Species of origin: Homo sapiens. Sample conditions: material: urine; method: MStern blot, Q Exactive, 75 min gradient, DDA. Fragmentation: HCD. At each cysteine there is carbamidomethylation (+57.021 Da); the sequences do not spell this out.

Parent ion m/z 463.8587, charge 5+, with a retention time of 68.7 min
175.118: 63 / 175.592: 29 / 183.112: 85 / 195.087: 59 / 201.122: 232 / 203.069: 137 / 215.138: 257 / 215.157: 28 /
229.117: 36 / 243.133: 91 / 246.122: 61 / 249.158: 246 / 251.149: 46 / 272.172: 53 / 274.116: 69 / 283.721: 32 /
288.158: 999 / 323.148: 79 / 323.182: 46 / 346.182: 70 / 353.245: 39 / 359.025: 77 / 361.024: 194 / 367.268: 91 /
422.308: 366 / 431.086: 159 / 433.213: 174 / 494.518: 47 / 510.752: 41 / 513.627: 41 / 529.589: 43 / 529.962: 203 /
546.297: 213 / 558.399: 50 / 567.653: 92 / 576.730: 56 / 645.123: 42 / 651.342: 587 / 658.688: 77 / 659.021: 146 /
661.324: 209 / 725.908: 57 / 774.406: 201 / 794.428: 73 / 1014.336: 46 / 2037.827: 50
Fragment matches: {"175.118": "y1", "346.182": "y3", "433.213": "y4", "546.297": "y5", "661.324": "y6", "774.406": "y7", "725.908": "y14 2+", "794.428": "y15 2+", "529.962": "y15 3+", "567.653": "y16 3+", "658.688": "y18 3+", "243.133": "b2", "215.138": "a2", "659.021": "y18 3+ iso1"}
Candidates, best first: {"LEVSWLHGLKALGHLDLSGNR": 0.99}
Elemental formula: C104H167N31O29 | Theoretical neutral mass: 2314.2546 Da | Bonds covered: 11 of 20 | Protein match: Leucine-rich alpha-2-glycoprotein (LRG1, P02750) | Residues: 155-175 | Precursor neutral mass: 2314.257 Da | Order not shown by the fragments: L1-E2, S4-W5, G8-H14, G19-N20